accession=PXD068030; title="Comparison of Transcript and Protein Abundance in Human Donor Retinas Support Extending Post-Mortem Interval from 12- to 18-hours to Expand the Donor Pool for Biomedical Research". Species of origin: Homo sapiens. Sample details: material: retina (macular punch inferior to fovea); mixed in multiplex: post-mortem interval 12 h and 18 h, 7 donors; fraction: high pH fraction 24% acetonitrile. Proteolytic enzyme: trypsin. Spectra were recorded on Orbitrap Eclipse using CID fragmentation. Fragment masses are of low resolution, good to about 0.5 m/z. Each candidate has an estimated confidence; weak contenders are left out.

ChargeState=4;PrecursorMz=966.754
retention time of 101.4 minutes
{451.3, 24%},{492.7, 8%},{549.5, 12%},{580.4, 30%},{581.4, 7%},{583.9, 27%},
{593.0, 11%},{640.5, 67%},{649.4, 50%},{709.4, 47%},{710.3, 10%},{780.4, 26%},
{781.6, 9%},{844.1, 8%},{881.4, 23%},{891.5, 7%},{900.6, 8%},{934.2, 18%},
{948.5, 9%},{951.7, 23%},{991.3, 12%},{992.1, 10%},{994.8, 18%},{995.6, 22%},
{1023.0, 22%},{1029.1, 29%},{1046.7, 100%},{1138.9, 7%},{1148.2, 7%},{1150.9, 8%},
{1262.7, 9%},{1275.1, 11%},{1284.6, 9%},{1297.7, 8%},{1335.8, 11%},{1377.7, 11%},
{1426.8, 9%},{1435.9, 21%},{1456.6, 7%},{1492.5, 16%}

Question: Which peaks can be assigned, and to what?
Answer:
m/z 451.3: y1
m/z 492.7: b6 2+
m/z 549.5: b7 2+
m/z 580.4: y2
m/z 581.4: y2 iso1
m/z 593.0: b8 2+
m/z 640.5: b9-H2O 2+
m/z 649.4: b9 2+
m/z 709.4: y3
m/z 710.3: y3 iso1
m/z 780.4: y4
m/z 781.6: y4 iso1
m/z 881.4: y5
m/z 934.2: b14 2+
m/z 991.3: b15 2+
m/z 1138.9: b18-H2O 2+
m/z 1148.2: b18 2+
m/z 1275.1: y20-H2O 2+
m/z 1284.6: y20 2+
m/z 1297.7: b9
m/z 1335.8: b21 2+
m/z 1426.8: b23-H2O 2+
m/z 1435.9: b23 2+
m/z 1492.5: b24 2+

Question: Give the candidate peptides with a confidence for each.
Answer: {"(+304.21)-ISHLNDLSIPVDEEDPSEDIFTVLTAEEK(+304.21)": "99%"}

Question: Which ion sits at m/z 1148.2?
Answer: m/z 1148.2 is labelled b18 2+, which refers to the first 18 residues (ISHLNDLSIPVDEEDPSE), charge 2+.

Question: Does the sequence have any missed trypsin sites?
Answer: It has none.

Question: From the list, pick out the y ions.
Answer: y1, y2, y3, y4, y5 and y20.

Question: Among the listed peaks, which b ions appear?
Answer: b6, b7, b8, b9, b14, b15, b18, b21, b23 and b24.